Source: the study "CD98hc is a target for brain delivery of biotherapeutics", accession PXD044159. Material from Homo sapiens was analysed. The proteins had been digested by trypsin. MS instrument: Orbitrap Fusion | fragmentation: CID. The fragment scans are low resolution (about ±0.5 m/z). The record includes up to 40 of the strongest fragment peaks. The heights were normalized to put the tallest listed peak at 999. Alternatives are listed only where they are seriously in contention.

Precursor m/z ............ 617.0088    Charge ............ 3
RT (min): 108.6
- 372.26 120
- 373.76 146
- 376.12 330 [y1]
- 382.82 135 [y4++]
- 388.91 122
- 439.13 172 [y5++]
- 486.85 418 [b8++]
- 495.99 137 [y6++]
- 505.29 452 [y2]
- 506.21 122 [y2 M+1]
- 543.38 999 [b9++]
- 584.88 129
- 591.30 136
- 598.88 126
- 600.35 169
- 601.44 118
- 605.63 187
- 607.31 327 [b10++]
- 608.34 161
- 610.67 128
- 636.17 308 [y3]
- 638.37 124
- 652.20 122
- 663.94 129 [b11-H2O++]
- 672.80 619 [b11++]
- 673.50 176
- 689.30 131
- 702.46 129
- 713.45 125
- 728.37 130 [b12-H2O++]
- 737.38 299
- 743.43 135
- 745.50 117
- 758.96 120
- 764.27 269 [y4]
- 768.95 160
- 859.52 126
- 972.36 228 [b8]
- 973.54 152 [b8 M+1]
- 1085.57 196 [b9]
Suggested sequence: [+229.1629]-EAASN[+0.9840]GVLIQMEK[+229.1629]
Estimated confidence: 80%
Other candidates: none